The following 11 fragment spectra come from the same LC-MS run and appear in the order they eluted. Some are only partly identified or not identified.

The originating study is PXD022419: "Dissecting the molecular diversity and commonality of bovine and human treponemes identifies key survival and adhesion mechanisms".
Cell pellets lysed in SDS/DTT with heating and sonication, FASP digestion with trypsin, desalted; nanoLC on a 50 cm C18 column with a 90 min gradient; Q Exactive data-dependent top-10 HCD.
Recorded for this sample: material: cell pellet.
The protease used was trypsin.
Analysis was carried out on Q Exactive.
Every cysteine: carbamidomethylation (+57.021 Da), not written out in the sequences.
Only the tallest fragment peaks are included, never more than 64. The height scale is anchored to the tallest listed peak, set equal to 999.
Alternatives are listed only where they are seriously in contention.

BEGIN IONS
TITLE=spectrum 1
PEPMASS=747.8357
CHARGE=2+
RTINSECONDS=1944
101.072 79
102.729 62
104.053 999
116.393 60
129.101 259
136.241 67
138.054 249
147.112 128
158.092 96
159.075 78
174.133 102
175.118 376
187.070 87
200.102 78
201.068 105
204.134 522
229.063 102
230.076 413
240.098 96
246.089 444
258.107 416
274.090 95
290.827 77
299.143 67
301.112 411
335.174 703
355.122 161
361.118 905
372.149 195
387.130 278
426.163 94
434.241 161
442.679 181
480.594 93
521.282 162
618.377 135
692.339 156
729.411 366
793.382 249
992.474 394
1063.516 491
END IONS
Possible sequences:
- MNDAAAQTGNSVMGK, confident
Theoretical neutral mass: 1493.6603 Da
Bond coverage: 10 of 14
Observed mass: 1493.657 Da
Stretches of unproven order: M1-N2, A6-Q7, G9-S11
Ion assignments: {"104.053": "imm M", "361.118": "b3", "335.174": "y3", "204.134": "y2", "1063.516": "y11", "246.089": "b2", "258.107": "int. DAA", "230.076": "int. ND", "301.112": "int. NDA", "992.474": "y10", "129.101": "y1-H2O", "793.382": "y8", "372.149": "int. NDAA", "434.241": "y4", "692.339": "y7", "147.112": "y1", "229.063": "b2-NH3", "187.070": "int. DA", "101.072": "imm Q", "200.102": "int. AQ", "159.075": "int. TG"}

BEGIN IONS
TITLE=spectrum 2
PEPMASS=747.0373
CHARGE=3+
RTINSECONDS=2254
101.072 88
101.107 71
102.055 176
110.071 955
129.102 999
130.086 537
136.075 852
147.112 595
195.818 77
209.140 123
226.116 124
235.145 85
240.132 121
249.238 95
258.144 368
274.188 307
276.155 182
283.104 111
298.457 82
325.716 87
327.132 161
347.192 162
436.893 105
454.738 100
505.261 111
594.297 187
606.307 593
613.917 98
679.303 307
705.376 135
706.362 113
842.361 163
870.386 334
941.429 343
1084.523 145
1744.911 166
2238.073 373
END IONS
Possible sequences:
- KN[+0.9840]GNTYYVLTNQHVTGTAEK, tentative
- KNGN[+0.9840]TYYVLTNQHVTGTAEK, tentative
The peaks do not settle the modification site.
Observed mass: 2238.090 Da
Ion assignments for the leading candidate: {"129.102": "y1-H2O", "110.071": "imm H", "136.075": "imm Y", "147.112": "y1", "606.307": "y6", "130.086": "y1-NH3", "258.144": "y2-H2O", "941.429": "b8", "679.303": "b6", "276.155": "y2", "102.055": "imm E", "842.361": "b7", "347.192": "y3", "327.132": "int. YY", "1084.523": "y10", "705.376": "y7", "226.116": "b2-H2O", "505.261": "y5", "101.072": "imm Q", "101.107": "a1"}

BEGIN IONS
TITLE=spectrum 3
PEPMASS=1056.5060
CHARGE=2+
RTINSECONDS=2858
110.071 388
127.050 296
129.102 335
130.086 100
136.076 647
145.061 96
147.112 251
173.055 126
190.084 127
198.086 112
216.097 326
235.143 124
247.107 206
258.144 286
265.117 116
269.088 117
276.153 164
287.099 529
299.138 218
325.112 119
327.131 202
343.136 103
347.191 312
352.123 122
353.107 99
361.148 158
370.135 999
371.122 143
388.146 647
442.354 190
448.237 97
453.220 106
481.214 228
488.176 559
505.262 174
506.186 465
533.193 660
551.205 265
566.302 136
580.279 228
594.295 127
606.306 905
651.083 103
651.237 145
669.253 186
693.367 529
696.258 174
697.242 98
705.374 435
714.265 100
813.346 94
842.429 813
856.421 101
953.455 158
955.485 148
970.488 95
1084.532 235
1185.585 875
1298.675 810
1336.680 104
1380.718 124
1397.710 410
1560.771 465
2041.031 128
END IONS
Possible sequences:
- N[+0.9840]GNTYYVLTNQHVTGTAEK via the M+1 peak, fairly confident
Theoretical neutral mass: 2109.9967 Da
Bond coverage: 17 of 18
Observed mass: 2110.997 Da (M+1 peak)
Stretches of unproven order: N1-G2
Ion assignments: {"370.135": "b4-H2O", "606.306": "y6", "1185.585": "y11", "842.429": "y8", "1298.675": "y12", "533.193": "b5-H2O", "136.076": "imm Y", "388.146": "b4", "287.099": "b3", "1560.771": "y14", "705.374": "y7", "1397.710": "y13", "110.071": "imm H", "129.102": "y1-H2O", "216.097": "int. NT", "347.191": "y3", "258.144": "y2-H2O", "551.205": "b5", "147.112": "y1", "1084.532": "y10", "481.214": "int. TNQH", "299.138": "int. YY-CO", "247.107": "int. TY-H2O", "327.131": "int. YY", "696.258": "b6-H2O", "505.262": "y5", "276.153": "y2", "953.455": "y9-NH3", "371.122": "b4-NH3", "173.055": "b2", "1380.718": "y13-NH3", "269.088": "b3-H2O", "265.117": "int. TY", "198.086": "int. NT-H2O", "130.086": "y1-NH3", "714.265": "b6", "697.242": "b6-NH3", "448.237": "y4", "145.061": "a2", "970.488": "y9", "813.346": "b7"}

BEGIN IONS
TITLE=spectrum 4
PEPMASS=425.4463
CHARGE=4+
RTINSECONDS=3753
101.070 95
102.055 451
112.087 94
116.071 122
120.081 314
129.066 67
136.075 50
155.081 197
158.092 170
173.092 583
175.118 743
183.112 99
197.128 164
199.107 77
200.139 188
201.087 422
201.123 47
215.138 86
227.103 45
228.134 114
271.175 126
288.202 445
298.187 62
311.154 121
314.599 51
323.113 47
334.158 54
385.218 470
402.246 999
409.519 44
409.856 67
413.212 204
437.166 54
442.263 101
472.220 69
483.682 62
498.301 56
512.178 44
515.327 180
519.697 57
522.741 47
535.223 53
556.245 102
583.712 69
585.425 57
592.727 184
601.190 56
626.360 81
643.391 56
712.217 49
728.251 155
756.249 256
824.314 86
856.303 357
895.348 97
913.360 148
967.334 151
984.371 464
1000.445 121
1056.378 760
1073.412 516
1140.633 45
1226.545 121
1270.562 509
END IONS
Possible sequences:
- AEIDPETFDQLNIR plus a calcium ion in place of two protons (+37.947 Da), site not determined, fairly confident
Observed mass: 1697.756 Da
Ion assignments: {"402.246": "y3", "1056.378": "b9", "175.118": "y1", "173.092": "a2", "1270.562": "y10", "385.218": "y3-NH3", "102.055": "imm E", "288.202": "y2", "201.087": "b2", "120.081": "imm F", "756.249": "int. PETFD[+37.9469]Q", "200.139": "int. LN-CO", "515.327": "y4", "158.092": "y1-NH3", "271.175": "y2-NH3", "228.134": "int. LN", "101.070": "imm Q", "112.087": "imm R-NH3", "626.360": "y5-NH3", "199.107": "int. PE-CO", "472.220": "y7 2+", "643.391": "y5", "498.301": "y4-NH3", "522.741": "y8 2+", "227.103": "int. PE"}

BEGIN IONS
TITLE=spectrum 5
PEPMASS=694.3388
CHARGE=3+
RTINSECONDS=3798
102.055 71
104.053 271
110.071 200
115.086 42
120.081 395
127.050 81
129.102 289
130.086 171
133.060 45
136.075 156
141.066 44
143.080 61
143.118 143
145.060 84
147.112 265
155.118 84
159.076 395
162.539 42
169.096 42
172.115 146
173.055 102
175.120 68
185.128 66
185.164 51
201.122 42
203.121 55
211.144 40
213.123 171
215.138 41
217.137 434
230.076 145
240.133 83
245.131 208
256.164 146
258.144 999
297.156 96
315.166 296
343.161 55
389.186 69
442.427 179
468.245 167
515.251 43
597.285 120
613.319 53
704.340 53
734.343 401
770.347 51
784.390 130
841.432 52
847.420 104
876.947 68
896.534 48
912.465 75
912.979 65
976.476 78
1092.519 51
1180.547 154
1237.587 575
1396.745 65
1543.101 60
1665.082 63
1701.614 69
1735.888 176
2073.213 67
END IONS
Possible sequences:
- TGVMIGN[+0.9840]GIGGFEIHESSFK, fairly confident
Theoretical neutral mass: 2079.9935 Da
Bond coverage: 12 of 19
Observed mass: 2079.995 Da
Stretches of unproven order: T1-G2, I5-N7, G8-I9, G11-F12, S17-F19
Ion assignments: {"258.144": "b3", "1237.587": "y11", "217.137": "int. MI-CO", "734.343": "y6", "120.081": "imm F", "159.076": "b2", "129.102": "y1-H2O", "104.053": "imm M", "147.112": "y1", "245.131": "int. MI", "110.071": "imm H", "130.086": "y1-NH3", "468.245": "y4", "1180.547": "y10", "230.076": "int. GN[+0.9840]G", "597.285": "y5", "847.420": "y7", "173.055": "int. GN[+0.9840]", "145.060": "int. GN[+0.9840]-CO", "240.133": "b3-H2O", "976.476": "y8", "102.055": "imm E", "389.186": "b4", "343.161": "int. IGN[+0.9840]G", "704.340": "y13 2+", "141.066": "b2-H2O"}

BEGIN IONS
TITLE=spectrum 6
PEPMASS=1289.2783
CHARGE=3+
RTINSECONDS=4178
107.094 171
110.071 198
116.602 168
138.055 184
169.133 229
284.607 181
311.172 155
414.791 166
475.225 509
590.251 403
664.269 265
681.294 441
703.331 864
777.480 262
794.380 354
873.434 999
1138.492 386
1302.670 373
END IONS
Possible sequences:
- GVHSANDIFASGTAVSGNSFPVNEN[+0.9840]GIYSVAVLDNEGR, doubtful
- GVHSANDIFASGTAVSGNSFPVN[+0.9840]ENGIYSVAVLDNEGR, doubtful
- GVHSANDIFASGTAVSGN[+0.9840]SFPVNENGIYSVAVLDNEGR, doubtful
Observed mass: 3864.813 Da
Ion assignments for the leading candidate: {"873.434": "y8", "703.331": "y6", "475.225": "y4", "681.294": "b7", "590.251": "y5", "794.380": "b8", "664.269": "b7-NH3", "110.071": "imm H", "311.172": "int. PVN"}

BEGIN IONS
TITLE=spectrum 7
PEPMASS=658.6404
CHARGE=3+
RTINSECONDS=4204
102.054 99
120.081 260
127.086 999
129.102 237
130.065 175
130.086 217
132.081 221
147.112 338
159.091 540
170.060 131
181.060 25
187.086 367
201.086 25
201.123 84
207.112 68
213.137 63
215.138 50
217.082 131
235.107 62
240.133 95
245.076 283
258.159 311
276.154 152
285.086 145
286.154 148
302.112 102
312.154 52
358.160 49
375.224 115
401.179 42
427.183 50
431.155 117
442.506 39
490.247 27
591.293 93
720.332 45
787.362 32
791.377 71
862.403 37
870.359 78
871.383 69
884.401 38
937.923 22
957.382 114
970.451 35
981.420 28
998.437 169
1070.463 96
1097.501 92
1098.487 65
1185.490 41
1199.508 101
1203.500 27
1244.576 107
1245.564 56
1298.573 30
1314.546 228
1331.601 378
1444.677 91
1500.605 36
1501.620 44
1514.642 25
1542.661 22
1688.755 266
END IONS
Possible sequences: no peptide assigned
Observed mass: 1972.899 Da

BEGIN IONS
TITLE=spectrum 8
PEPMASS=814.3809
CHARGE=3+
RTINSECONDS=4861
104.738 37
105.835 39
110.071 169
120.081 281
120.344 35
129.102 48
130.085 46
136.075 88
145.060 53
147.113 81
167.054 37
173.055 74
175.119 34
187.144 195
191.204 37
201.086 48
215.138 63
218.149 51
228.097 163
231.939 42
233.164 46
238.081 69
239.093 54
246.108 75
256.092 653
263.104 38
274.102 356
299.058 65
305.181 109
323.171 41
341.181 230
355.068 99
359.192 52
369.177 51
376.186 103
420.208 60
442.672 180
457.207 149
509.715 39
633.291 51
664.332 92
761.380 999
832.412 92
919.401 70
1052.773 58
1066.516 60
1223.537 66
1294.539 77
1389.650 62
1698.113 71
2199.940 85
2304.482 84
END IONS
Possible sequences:
- N[+0.9840]GTIFDLAEFEHAYAPPFDSAK, fairly confident
Theoretical neutral mass: 2440.1223 Da
Bond coverage: 10 of 21
Observed mass: 2440.121 Da
Stretches of unproven order: N1-G2, I4-H12, A13-Y14, P17-F18
Ion assignments: {"761.380": "y7", "256.092": "b3-H2O", "274.102": "b3", "120.081": "imm F", "187.144": "int. TI-CO", "110.071": "imm H", "457.207": "int. PPFD", "305.181": "y3", "376.186": "int. IFD", "664.332": "y6", "832.412": "y8", "136.075": "imm Y", "147.113": "y1", "246.108": "a3", "173.055": "b2", "215.138": "int. TI", "1066.516": "y10", "420.208": "y4", "145.060": "a2", "218.149": "y2", "369.177": "b4-H2O", "129.102": "y1-H2O", "201.086": "int. AE", "130.085": "y1-NH3", "263.104": "int. FD"}

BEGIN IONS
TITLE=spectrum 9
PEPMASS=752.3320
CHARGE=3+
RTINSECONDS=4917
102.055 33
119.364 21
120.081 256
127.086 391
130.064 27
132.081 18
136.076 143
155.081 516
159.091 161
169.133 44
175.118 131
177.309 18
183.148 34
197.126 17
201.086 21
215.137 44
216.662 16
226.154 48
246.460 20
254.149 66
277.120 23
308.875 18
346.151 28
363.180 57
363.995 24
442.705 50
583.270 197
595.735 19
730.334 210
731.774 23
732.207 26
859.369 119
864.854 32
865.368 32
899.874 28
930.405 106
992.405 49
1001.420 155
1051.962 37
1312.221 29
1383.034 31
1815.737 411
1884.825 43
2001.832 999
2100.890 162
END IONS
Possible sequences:
- GPVWSNSLFEDAAEFGYGMR and a sodium ion in place of a proton (+21.982 Da), position not fixed by the fragments, fairly confident
Observed mass: 2253.974 Da
Ion assignments: {"2001.832": "y17", "155.081": "b2", "1815.737": "y16", "127.086": "a2", "120.081": "imm F", "730.334": "y6", "583.270": "y5", "2100.890": "y18", "159.091": "imm W", "1001.420": "y17 2+", "136.076": "imm Y", "175.118": "y1", "859.369": "y7", "930.405": "y8", "254.149": "b3", "363.180": "y3", "992.405": "y17-H2O 2+", "226.154": "a3", "169.133": "int. PV-CO", "102.055": "imm E", "864.854": "y15 2+", "899.874": "y16-NH3 2+", "346.151": "y3-NH3", "201.086": "int. AE", "197.126": "int. PV"}

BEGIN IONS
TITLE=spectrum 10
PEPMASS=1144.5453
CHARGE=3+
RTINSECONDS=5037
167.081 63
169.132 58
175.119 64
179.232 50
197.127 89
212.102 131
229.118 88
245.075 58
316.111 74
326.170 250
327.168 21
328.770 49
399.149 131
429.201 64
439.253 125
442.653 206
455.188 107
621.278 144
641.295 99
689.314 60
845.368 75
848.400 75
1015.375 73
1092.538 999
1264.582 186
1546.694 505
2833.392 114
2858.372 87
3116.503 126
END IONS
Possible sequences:
- IDEATPSMPVEILGLEGMPNAGDPFQVTESER via the M+2 peak, fairly confident
Theoretical neutral mass: 3428.6116 Da
Bond coverage: 9 of 31
Observed mass: 3430.614 Da (M+2 peak)
Stretches of unproven order: I1-D2, E3-A4, T5-M8, P9-M18, P19-A21, G22-D23, P24-F25, Q26-V27, T28-E31
Ion assignments: {"1092.538": "y9", "1546.694": "y14", "326.170": "int. PVE", "1264.582": "y11", "621.278": "y5", "212.102": "int. PN", "439.253": "int. PVEI", "455.188": "int. PNAGD", "641.295": "int. PSMPVE", "197.127": "int. PV", "229.118": "b2", "848.400": "y7", "845.368": "b8", "316.111": "int. DEA", "175.119": "y1", "429.201": "b4", "169.132": "int. PV-CO", "245.075": "int. DE"}

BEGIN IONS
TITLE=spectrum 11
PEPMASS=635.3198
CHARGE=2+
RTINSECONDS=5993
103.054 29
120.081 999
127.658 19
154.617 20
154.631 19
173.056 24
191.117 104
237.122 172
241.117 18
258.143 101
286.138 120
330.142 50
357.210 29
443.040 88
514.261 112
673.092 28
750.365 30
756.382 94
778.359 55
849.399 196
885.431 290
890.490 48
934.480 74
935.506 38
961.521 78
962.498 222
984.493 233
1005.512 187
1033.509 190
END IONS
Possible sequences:
- DGLVEIEAIAFA and a sodium ion in place of a proton (+21.982 Da), position not fixed by the fragments, fairly confident
Observed mass: 1268.625 Da
Ion assignments: {"120.081": "imm F", "885.431": "y8", "984.493": "y9", "962.498": "b9", "849.399": "b8", "1033.509": "b10", "237.122": "y2", "286.138": "b3", "514.261": "b5", "258.143": "a3", "756.382": "y7", "934.480": "a9", "778.359": "b7", "750.365": "a7", "173.056": "b2"}